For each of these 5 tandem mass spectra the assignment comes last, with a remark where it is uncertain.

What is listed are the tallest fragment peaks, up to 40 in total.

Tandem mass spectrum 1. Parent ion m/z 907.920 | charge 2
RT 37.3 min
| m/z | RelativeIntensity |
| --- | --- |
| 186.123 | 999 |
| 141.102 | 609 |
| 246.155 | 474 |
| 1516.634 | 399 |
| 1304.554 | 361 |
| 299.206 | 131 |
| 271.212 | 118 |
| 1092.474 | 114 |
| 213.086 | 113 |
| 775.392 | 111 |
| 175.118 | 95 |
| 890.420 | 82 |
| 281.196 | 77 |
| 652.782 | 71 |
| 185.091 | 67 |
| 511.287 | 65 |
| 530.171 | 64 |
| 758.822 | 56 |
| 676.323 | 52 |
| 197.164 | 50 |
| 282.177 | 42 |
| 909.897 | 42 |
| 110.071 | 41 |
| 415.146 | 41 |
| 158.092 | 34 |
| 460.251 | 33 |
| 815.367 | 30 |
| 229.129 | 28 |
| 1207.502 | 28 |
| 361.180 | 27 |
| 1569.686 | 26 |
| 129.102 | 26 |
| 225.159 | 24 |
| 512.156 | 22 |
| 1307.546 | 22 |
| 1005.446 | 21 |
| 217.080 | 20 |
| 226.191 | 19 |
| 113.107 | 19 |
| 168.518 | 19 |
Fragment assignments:
m/z 175.118: y1 +R
m/z 246.155: y2 +A
m/z 361.180: y3 +D
m/z 460.251: y4 +V
m/z 676.323: y6 +SE
m/z 775.392: y7 +V
m/z 890.420: y8 +D
m/z 1005.446: y9 +D
m/z 1092.474: y10 +S
m/z 1207.502: y11 +D
m/z 1304.554: y12 +P
m/z 652.782: y12^2
m/z 1516.634: y14 +PD
m/z 758.822: y14^2
m/z 815.367: y15^2 +I
m/z 186.123: b1 +[Carbamidomethyl]-K
m/z 299.206: b2 +I
m/z 511.287: b4 +PD
m/z 1569.686: b14
m/z 158.092: y1-17
m/z 229.129: y2-17
m/z 281.196: b2-18
m/z 282.177: b2-17
m/z 271.212: a2
m/z 185.091: internal PD-28
m/z 213.086: internal PD
m/z 217.080: internal SE
m/z 415.146: internal DPDS
m/z 530.171: internal PDSDD
ID: [Carbamidomethyl]-KIPDPDSDDVSEVDAR
Match confidence: uncertain, 60%
Competing matches: K[Carbamidomethyl]IPDPDSDDVSEVDAR - outside chance, 30%
Protein match: SWI/SNF-related matrix-associated actin-dependent regulator of chromatin subfamily A member 4 (SMARCA4, P51532)

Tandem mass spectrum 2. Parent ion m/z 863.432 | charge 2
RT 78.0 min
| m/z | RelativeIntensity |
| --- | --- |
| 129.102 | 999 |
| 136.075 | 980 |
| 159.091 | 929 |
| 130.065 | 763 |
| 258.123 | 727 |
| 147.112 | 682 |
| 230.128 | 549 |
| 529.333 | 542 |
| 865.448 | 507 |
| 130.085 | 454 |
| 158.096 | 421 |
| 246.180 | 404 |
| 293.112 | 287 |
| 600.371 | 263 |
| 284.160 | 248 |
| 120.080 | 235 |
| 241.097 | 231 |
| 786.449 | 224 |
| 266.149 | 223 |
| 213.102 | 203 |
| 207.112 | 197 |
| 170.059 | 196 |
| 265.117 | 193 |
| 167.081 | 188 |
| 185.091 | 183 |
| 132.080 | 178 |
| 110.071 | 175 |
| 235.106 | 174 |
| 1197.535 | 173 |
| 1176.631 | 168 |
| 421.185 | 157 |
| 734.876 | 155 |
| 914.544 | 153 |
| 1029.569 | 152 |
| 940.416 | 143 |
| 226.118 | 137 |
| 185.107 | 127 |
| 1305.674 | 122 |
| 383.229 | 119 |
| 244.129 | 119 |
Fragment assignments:
m/z 147.112: y1 +K
m/z 246.180: y2 +V
m/z 529.333: y5 +PSV
m/z 600.371: y6 +A
m/z 786.449: y7 +W
m/z 914.544: y8 +K
m/z 1029.569: y9 +D
m/z 1176.631: y10 +F
m/z 1305.674: y11 +E
m/z 734.876: y12^2 +Y
m/z 258.123: b2 +WA
m/z 421.185: b3 +Y
m/z 940.416: b7
m/z 1197.535: b9 +WA
m/z 129.102: y1-18
m/z 130.085: y1-17
m/z 230.128: a2
m/z 167.081: internal PS-18
m/z 185.091: internal PS
m/z 207.112: internal AY-28
m/z 235.106: internal AY
m/z 244.129: internal DK
m/z 265.117: internal YE-28
m/z 266.149: internal PSV-18
m/z 284.160: internal PSV
m/z 293.112: internal YE
m/z 383.229: internal PSVV
m/z 120.080: immonium F
m/z 136.075: immonium Y
m/z 159.091: immonium W
ID: WAYEFDKWAPSVVK
Match confidence: secure, 99%
Competing matches: -
Backbone bonds with an ion: 10 of 13
Protein match: SWI/SNF-related matrix-associated actin-dependent regulator of chromatin subfamily A member 4 (SMARCA4, P51532)
Order taken from the database: W1-A2, P10-V12

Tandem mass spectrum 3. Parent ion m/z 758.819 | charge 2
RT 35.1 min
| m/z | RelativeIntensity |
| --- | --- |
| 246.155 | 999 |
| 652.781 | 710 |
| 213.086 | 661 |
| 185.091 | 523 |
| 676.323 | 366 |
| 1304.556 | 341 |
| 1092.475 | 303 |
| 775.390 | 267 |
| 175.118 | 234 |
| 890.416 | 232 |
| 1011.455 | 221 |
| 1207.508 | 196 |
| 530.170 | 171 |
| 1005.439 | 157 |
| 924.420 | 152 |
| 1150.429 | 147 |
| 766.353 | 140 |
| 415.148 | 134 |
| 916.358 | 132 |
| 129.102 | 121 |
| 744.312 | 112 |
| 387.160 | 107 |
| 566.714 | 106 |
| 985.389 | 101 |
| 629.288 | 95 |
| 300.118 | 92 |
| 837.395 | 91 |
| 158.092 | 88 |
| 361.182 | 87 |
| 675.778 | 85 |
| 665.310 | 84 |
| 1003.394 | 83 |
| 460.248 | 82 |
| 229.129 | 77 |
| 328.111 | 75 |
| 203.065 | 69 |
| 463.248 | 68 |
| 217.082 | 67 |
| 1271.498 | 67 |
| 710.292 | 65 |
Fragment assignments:
m/z 175.118: y1 +R
m/z 246.155: y2 +A
m/z 361.182: y3 +D
m/z 460.248: y4 +V
m/z 676.323: y6 +SE
m/z 775.390: y7 +V
m/z 890.416: y8 +D
m/z 1005.439: y9 +D
m/z 1092.475: y10 +S
m/z 1207.508: y11 +D
m/z 1304.556: y12 +P
m/z 652.781: y12^2
m/z 710.292: y13^2 +D
m/z 213.086: b2 +PD
m/z 1271.498: b12
m/z 158.092: y1-17
m/z 229.129: y2-17
m/z 185.091: a2
m/z 203.065: internal DS
m/z 217.082: internal SE
m/z 300.118: internal PDS
m/z 328.111: internal DPD
m/z 415.148: internal DPDS
m/z 530.170: internal PDSDD
ID: PDPDSDDVSEVDAR
Match confidence: secure, 99%
Competing matches: -
Backbone bonds with an ion: 12 of 13
Protein match: SWI/SNF-related matrix-associated actin-dependent regulator of chromatin subfamily A member 4 (SMARCA4, P51532)
Order taken from the database: S9-E10

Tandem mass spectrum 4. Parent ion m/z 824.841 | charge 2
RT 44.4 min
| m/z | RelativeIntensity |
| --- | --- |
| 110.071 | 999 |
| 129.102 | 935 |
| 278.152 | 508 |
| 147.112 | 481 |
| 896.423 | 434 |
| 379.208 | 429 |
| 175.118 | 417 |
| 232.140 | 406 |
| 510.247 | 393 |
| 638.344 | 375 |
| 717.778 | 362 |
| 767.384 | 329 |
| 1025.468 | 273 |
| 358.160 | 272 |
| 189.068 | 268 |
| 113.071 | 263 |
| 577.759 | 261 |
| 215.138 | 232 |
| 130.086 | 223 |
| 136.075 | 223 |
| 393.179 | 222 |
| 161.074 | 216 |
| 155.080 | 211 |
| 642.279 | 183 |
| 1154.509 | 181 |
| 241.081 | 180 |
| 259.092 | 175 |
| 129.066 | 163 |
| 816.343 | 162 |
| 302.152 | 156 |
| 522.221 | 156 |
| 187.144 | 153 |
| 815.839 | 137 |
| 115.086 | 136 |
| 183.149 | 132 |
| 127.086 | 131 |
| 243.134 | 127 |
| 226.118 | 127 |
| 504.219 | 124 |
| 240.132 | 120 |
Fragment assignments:
m/z 175.118: y1 +R
m/z 232.140: y2 +G
m/z 379.208: y3 +F
m/z 510.247: y4 +M
m/z 638.344: y5 +K
m/z 767.384: y6 +E
m/z 896.423: y7 +E
m/z 1025.468: y8 +E
m/z 1154.509: y9 +E
m/z 577.759: y9^2
m/z 642.279: y10^2 +E
m/z 717.778: y11^2 +C[Trioxidation]
m/z 215.138: b2 +LT
m/z 187.144: a2
m/z 815.839: prec-18^2
m/z 241.081: internal EE-18
m/z 259.092: internal EE
m/z 816.343: prec-18^2+i
ID: LTC[Trioxidation]EEEEEKMFGR
Match confidence: probable, 90%
Competing matches: -
Backbone bonds with an ion: 11 of 12
Protein match: SWI/SNF-related matrix-associated actin-dependent regulator of chromatin subfamily A member 4 (SMARCA4, P51532)
Order taken from the database: L1-T2

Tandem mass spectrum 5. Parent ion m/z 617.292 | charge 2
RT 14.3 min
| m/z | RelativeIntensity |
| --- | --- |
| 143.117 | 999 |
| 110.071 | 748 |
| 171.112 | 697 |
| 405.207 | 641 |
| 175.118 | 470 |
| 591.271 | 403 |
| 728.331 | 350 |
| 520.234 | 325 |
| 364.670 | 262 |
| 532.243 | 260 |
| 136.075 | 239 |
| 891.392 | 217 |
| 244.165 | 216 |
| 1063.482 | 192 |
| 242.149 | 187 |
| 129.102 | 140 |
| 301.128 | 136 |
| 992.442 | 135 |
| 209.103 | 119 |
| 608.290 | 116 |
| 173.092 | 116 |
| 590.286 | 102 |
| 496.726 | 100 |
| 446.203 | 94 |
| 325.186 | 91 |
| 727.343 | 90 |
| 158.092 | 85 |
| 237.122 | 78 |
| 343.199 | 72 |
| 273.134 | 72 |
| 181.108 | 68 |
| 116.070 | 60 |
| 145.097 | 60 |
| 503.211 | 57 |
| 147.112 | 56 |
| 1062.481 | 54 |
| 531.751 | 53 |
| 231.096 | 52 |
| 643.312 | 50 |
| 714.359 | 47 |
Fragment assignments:
m/z 175.118: y1 +R
m/z 405.207: y3 +TE
m/z 520.234: y4 +N[Deamidated]
m/z 591.271: y5 +A
m/z 728.331: y6 +H
m/z 364.670: y6^2
m/z 891.392: y7 +Y
m/z 446.203: y7^2
m/z 992.442: y8 +T
m/z 496.726: y8^2
m/z 1063.482: y9 +A
m/z 532.243: y9^2
m/z 171.112: b2 +AV
m/z 242.149: b3 +A
m/z 343.199: b4 +T
m/z 643.312: b6 +YH
m/z 714.359: b7 +A
m/z 158.092: y1-17
m/z 503.211: y4-17
m/z 325.186: b4-18
m/z 143.117: a2
m/z 608.290: prec-18^2
m/z 145.097: internal AT-28
m/z 173.092: internal AT
m/z 181.108: internal HA-28
m/z 209.103: internal HA
m/z 231.096: internal TE
m/z 273.134: internal YH-28
m/z 301.128: internal YH
m/z 110.071: immonium H
m/z 136.075: immonium Y
ID: AVATYHAN[Deamidated]TER
Match confidence: secure, 99%
Competing matches: -
Backbone bonds with an ion: 8 of 10
Protein match: SWI/SNF-related matrix-associated actin-dependent regulator of chromatin subfamily A member 4 (SMARCA4, P51532)
Order taken from the database: A1-V2, T9-E10

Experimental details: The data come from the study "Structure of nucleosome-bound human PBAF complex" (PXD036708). The biological material was derived from Homo sapiens. The peptides come from proteins digested with trypsin. Instrument: Q Exactive, HCD.